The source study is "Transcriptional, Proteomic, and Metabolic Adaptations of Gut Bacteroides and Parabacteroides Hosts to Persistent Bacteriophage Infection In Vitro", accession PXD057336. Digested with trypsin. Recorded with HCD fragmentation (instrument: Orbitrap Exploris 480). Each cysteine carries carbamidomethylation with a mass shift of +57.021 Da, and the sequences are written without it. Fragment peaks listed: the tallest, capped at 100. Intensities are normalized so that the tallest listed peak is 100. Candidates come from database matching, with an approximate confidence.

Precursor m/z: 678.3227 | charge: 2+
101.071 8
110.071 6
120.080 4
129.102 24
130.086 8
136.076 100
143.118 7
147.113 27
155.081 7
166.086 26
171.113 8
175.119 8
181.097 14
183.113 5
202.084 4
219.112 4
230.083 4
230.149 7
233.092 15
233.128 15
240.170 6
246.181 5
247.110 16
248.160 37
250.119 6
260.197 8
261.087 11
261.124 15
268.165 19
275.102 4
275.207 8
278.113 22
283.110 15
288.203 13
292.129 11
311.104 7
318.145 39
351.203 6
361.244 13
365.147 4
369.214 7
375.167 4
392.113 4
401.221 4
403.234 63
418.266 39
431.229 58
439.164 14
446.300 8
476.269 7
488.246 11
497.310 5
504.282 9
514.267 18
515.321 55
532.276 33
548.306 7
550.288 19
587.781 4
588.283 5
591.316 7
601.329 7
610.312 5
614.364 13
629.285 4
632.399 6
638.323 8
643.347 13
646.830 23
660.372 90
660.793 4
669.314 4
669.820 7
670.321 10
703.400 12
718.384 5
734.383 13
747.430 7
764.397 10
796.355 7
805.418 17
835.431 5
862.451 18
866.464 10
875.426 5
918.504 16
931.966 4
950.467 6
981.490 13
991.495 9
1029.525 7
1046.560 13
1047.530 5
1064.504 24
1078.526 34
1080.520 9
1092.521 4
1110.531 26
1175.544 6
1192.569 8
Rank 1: YNSEDDSVSVIK
How sure: 99%
Also possible: none in contention
Mods: none
Formula: C57H90N14O24
Calculated monoisotopic mass: 1354.6252 Da
Matched intensity: 22%
Bonds covered: 9 of 11
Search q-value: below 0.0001
Measured neutral mass: 1354.631 Da
Explained peaks: y1-H2O 129.102 | y1-NH3 130.086 | imm(Y) 136.076 | y1 147.113 | a2 250.119 | y2 260.197 | b2-NH3 261.087 | b2 278.113 | b3 365.147 | y4 446.300 | y11-H2O++ 587.781 | y11-H2O++ iso1 588.283 | y6 632.399 | parent-H2O++ 669.314 | y7 747.430 | y8 862.451 | y9 991.495 | y10 1078.526 | y11-NH3 1175.544 | y11 1192.569
Likely interfering peptide: VM(+15.99)EDYGAVTEVK (2+, m/z 678.82): y2 246.181 | b2 247.110 | y4 476.269 | y7 703.400 | y8 866.464 | y9 981.490 | y10 1110.531